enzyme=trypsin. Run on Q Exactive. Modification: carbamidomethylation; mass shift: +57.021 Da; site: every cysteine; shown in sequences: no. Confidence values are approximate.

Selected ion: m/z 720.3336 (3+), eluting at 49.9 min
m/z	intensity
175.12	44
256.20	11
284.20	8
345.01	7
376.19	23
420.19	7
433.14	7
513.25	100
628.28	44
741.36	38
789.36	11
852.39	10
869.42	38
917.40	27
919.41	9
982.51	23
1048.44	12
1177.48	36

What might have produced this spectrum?
KMEGDLNEMEIQLN[Deamidated]HSNR
Conf.: firm

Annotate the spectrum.
513.25 -> y4; 175.12 -> y1; 628.28 -> y5; 869.42 -> y7; 741.36 -> y6; 1177.48 -> b10; 917.40 -> b8; 982.51 -> y8; 376.19 -> y3; 1048.44 -> b9; 852.39 -> y7-NH3; 433.14 -> internal MEGD